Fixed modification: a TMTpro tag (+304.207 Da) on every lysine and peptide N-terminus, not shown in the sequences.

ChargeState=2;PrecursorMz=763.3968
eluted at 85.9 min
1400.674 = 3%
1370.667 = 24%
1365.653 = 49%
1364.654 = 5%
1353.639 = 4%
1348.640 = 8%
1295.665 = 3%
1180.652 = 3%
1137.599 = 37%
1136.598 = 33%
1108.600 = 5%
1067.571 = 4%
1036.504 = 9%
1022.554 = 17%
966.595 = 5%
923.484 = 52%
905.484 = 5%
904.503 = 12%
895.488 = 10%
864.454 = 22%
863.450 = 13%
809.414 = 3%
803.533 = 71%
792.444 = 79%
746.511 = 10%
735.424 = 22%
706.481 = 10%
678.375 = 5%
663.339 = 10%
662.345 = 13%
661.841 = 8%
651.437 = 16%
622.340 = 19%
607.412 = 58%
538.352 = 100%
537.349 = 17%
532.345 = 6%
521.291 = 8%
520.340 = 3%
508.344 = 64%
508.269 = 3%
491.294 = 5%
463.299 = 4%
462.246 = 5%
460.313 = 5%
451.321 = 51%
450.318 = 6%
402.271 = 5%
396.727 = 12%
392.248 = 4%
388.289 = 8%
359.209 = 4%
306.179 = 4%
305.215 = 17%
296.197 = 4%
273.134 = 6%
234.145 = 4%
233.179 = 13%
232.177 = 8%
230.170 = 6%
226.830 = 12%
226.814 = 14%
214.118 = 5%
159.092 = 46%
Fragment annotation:
Imm-W	159.092
intact tag	305.215
y6	863.450
b3	663.339
b1	491.294
a1	463.299
y3	508.269
Call: WGDIQNFWR
Conf.: probable, 85%
Alternatives: none close
Modified residues: only the fixed ones; Molecular formula: C66[13C]7H101N17[15N]2O17; Calculated mass: 1524.7798 Da; Intensity explained: 9%; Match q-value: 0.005; Taxon: Bdellovibrio bacteriovorus; Order not fixed by the main ion series: G2-D3, I4-N6, F7-R9
Probable co-eluting peptide: SETLGMVNWYPVVGK, 3+, precursor 763.43. Ions: y1 451.321, y2 508.344, b2 521.291, y3 607.412, b3 622.340, y4 706.481, b4 735.424, b5 792.444, y5 803.533, b6 923.484, y6 966.595, b7 1022.554, b8 1136.598

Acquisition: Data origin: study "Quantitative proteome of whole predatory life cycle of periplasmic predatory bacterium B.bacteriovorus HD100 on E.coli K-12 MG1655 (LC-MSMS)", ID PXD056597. Sample source (organism): Bdellovibrio bacteriovorus HD100. Sample details: strain: HD100 and K-12 MG1655; material: cell pellet; genotype: wild type; medium: Ca/HEPES buffer. Digest: trypsin. Data were collected on Orbitrap Fusion Lumos.